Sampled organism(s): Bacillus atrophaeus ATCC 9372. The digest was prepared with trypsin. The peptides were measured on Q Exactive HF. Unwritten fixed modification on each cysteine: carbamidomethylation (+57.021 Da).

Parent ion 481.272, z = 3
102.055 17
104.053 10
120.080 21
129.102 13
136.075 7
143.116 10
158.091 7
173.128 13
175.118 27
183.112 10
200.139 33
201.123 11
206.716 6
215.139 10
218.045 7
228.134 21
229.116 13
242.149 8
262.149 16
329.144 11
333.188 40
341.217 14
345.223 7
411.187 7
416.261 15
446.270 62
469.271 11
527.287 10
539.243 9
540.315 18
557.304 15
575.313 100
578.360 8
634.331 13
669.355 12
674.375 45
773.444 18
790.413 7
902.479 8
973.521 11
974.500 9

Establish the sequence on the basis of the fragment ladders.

The neutral mass is 1440.794 Da for the 3+ precursor at m/z 481.272.

With water plus a proton (19.018) as the starting point, the y ladder from the C-terminus reads:
y1 175.118: +156.100 = R
y2 262.149: +87.031 = S
y3 333.188: +71.039 = A
y4 446.270: +113.082 = L/I
y5 575.313: +129.043 = E
y6 674.375: +99.062 = V
y7 773.444: +99.069 = V
y8 902.479: +129.035 = E
y9 973.521: +71.042 = A
Last y ion to MH+: 468.28 = a gap that this step does not resolve

b series, N-terminal end first, starting from the mass of a proton (1.007):
b2 228.134: +227.127 = a mass that would fit A + R, or L/I + N, or Q + V
b3 341.217: +113.083 = L/I
b4 469.271: +128.054 = Q
b5 540.315: +71.044 = A
b6 669.355: +129.040 = E

That gives [gap 227.127]LQAEVVELASR; these steps do not settle the rest. L is written for L/I.

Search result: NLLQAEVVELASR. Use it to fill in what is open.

227.127 = NL (calculated 227.127)
Total: 1440.794 Da calculated, 1440.794 Da from the precursor.

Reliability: secure
Assigned peaks:
- 175.118: y1
- 262.149: y2
- 333.188: y3
- 446.270: y4
- 575.313: y5
- 674.375: y6
- 773.444: y7
- 902.479: y8
- 973.521: y9
- 228.134: b2
- 341.217: b3
- 469.271: b4
- 540.315: b5
- 669.355: b6
- 158.091: y1-NH3
- 557.304: y5-H2O
- 200.139: a2
- 201.123: internal EV-CO
- 229.116: internal EV
- 242.149: internal LQ
- 329.144: internal QAE
- 102.055: imm(E)